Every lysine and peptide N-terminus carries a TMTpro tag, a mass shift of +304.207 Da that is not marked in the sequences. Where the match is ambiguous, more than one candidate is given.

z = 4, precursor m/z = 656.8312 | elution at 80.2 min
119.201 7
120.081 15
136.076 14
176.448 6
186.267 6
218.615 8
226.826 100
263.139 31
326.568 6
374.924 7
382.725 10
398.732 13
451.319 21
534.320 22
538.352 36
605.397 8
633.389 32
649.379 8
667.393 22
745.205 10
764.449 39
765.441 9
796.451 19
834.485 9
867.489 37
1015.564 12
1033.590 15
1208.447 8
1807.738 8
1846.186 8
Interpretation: QTVYAFLGDGEMDEPESK (90%)
Modifications: only the fixed ones
Monoisotopic mass: 2623.2973 Da
Mass error: -0.6 ppm
Matched intensity: 58%
Backbone bonds with an ion: 8 of 17
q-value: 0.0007
Neutral mass: 2623.296 Da
Residues whose order the peaks leave open: Q1-T2, F6-E14
Fragment ions: 120.08 = immonium F; 136.08 = immonium Y; 263.14 = internal VY; 382.73 = y4++; 451.32 = y1; 534.32 = b2; 538.35 = y2; 605.40 = a3; 633.39 = b3; 649.38 = y3-H2O; 667.39 = y3; 764.45 = y4; 796.45 = b4; 867.49 = b5

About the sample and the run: Digestion of the proteins employed trypsin. For these measurements the instrument was Orbitrap Fusion Lumos.